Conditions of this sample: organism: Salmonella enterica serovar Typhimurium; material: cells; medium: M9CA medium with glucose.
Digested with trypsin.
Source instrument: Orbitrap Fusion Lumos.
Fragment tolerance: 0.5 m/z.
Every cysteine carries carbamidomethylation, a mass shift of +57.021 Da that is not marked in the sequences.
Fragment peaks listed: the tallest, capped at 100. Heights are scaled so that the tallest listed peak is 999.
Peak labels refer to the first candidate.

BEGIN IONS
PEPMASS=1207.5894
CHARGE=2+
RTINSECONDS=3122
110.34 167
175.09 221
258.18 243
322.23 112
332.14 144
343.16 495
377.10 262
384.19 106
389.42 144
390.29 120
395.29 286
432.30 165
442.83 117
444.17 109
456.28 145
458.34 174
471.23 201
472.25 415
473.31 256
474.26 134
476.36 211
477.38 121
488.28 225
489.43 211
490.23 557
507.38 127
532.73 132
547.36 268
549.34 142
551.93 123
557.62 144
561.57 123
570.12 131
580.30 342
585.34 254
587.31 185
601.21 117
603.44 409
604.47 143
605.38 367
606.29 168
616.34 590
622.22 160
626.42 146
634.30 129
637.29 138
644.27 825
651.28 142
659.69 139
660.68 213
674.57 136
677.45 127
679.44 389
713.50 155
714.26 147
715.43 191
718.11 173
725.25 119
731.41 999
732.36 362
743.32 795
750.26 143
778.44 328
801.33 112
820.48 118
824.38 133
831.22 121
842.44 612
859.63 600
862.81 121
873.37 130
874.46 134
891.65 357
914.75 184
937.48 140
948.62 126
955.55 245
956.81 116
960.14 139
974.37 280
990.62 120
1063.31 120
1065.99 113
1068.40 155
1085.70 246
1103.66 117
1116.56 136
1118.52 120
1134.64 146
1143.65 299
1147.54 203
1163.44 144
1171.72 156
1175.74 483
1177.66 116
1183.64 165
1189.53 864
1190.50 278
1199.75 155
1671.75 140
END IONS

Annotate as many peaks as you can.
490.23: y4 | 547.36: y5 | 634.30: y6 | 731.41: y7 | 859.63: y8 | 551.93: y10²⁺ | 644.27: b5 | 743.32: b6 | 842.44: b7 | 955.55: b8 | 1183.64: b10 | 778.44: b13²⁺ | 258.18: y2-H2O | 472.25: y4-H2O | 725.25: b6-H2O | 824.38: b7-H2O | 937.48: b8-H2O | 715.43: a6 | 616.34: y11²⁺ or y6-H2O | 732.36: y7 iso1

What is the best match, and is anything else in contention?
M[Oxidation]TEEHVVLLDEQDKPSGTLEK
Confidence in the match: near certain

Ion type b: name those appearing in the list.
b5, b6, b7, b8, b10 and b13.

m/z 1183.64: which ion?
m/z 1183.64 is labelled b10, which refers to the first 10 residues (MTEEHVVLLD), charge 1+.

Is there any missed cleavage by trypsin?
Zero missed sites.

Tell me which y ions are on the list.
y4, y5, y6, y7, y8 and y10.